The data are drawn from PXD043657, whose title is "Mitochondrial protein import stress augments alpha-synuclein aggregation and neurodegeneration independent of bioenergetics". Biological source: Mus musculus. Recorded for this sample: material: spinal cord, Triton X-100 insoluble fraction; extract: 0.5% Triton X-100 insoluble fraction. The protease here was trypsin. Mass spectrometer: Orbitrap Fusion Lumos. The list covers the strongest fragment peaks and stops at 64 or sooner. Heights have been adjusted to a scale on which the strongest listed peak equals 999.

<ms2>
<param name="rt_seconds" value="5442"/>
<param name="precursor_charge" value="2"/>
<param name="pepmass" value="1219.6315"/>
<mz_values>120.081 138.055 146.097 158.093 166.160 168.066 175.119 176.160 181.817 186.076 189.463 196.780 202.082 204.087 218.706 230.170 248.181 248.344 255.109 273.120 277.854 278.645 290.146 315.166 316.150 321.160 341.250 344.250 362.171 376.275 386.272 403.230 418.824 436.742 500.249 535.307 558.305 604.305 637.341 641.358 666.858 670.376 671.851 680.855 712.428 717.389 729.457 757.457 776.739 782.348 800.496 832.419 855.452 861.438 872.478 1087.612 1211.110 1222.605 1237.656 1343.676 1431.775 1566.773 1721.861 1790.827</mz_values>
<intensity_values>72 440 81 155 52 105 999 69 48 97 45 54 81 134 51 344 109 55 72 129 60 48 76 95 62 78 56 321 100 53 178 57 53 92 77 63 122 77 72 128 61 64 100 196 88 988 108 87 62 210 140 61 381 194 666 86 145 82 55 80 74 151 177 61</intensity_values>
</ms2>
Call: [TMT6plex]-RGTGGVDTAATGSVFDISNLDR (confident, 99%)
Modified residues: a TMT 6/10/11-plex tag on the N-terminus
Theoretical neutral mass: 2437.2400 Da
Error: +3.5 ppm
Matched intensity: 65%
Bond coverage: 12 of 21
Measured neutral mass: 2437.248 Da
Residues the ladder does not order: G2-V6, T8-T11, V14-F15, S18-N19
Peak assignments: 120.081 imm F, 158.093 y1-17, 175.119 y1, 202.082 SN internal, 230.170 tag ion, 273.120 y2-17, 290.146 y2, 315.166 ISN internal, 316.150 VDT internal, 362.171 VFD internal, 386.272 b1, 403.230 y3, 500.249 y4-17, 604.305 y5, 637.341 b12^2, 641.358 b5-17, 671.851 b13-18^2, 680.855 b13^2, 717.389 y6, 729.457 a6, 757.457 b6, 832.419 y7, 855.452 b7-17, 861.438 b16^2, 872.478 b7, 1211.110 p-17^2, 1222.605 y11, 1343.676 b13-17, 1566.773 y15, 1721.861 b16